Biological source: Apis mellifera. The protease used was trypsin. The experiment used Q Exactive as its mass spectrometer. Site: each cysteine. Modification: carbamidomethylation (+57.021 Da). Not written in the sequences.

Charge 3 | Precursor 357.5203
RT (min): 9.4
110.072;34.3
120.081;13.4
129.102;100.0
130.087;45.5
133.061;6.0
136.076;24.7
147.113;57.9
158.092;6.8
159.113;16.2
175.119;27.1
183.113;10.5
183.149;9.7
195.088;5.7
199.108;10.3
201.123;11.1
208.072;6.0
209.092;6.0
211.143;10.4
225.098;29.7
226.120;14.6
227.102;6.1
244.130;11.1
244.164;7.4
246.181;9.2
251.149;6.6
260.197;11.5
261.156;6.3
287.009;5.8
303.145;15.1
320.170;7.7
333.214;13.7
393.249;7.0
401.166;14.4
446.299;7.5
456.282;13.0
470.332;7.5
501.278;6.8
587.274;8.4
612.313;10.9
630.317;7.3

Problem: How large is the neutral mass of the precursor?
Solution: Mass (neutral) 1069.539 Da, computed as (m/z − 1.00728) × 3.

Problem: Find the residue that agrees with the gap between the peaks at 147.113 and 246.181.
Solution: A residue mass of 99.068, that of valine (V), matches the observed gap of 99.068.

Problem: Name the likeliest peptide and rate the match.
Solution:
* SHPTSDLSVK (99%)

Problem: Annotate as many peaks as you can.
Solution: 147.11 is y1; 246.18 is y2; 333.21 is y3; 446.30 is y4; 225.10 is b2; 129.10 is y1-H2O; 130.09 is y1-NH3; 401.17 is int PTSD; 110.07 is imm(H)

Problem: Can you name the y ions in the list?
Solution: y1, y2, y3 and y4.

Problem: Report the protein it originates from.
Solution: Serine protease K12H4.7 (LOC411889, A0A7M7GKS8), residues 124 to 133.